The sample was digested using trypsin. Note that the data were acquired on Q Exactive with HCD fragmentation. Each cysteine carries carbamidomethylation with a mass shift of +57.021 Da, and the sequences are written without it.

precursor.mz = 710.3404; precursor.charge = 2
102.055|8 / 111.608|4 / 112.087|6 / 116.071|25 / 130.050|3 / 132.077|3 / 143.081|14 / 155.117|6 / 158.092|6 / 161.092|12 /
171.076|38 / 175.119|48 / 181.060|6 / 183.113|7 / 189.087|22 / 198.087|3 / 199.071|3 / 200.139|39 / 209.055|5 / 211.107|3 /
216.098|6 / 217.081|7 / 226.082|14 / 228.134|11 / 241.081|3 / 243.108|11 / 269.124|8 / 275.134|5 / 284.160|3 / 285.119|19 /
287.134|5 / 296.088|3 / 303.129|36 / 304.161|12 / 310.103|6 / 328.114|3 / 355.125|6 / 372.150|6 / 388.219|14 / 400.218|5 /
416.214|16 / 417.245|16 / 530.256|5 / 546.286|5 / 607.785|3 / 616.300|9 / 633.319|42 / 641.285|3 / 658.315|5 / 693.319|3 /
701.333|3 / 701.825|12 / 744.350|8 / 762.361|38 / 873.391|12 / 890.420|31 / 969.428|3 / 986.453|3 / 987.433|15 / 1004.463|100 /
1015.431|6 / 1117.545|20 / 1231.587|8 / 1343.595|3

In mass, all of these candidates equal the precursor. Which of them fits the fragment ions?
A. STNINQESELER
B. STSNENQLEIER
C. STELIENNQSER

Selected: A, STNINQESELER. Series b and y, matched ions: 16 for A, 7 for B and 5 for C.

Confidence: high, 99%
Peak labels:
y1: 175.119
y2: 304.161
y3: 417.245
y4: 546.286
y5: 633.319
y6: 762.361
y7: 890.420
y8: 1004.463
y9: 1117.545
y10: 1231.587
y10++: 616.300
b2: 189.087
b3: 303.129
b4: 416.214
b5: 530.256
b6: 658.315
y1-NH3: 158.092
y2-NH3: 287.134
y3-NH3: 400.218
y6-H2O: 744.350
y7-NH3: 873.391
y8-H2O: 986.453
y8-NH3: 987.433
y10-NH3++: 607.785
b2-H2O: 171.076
b3-H2O: 285.119
b6-NH3: 641.285
a2: 161.092
a3: 275.134
a4: 388.219
parent-H2O++: 701.333
parent-NH3++: 701.825
internal-TN-H2O: 198.087
internal-ES-H2O: 199.071
internal-NI-CO: 200.139
internal-TN: 216.098
internal-ES: 217.081
internal-NI: 228.134
internal-NQ: 243.108
internal-NQE: 372.150
immonium E: 102.055
immonium R-NH3: 112.087